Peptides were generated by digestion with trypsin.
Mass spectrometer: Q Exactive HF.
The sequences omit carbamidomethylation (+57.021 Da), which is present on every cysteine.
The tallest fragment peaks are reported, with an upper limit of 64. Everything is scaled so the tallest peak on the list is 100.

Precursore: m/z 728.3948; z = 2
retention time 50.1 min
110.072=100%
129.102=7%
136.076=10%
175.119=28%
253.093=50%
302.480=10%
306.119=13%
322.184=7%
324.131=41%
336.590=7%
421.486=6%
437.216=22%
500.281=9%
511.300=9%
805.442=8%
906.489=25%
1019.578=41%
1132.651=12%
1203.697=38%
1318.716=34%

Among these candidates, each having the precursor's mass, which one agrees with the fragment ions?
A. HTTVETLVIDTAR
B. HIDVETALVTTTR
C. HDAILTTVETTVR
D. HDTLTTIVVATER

The answer is C, HDAILTTVETTVR.

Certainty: high
Fragment matches: y1 (175.119); y7 (805.442); y8 (906.489); y9 (1019.578); y10 (1132.651); y11 (1203.697); y12 (1318.716); b2 (253.093); b3 (324.131); b4 (437.216); b3-H2O (306.119); Imm-H (110.072)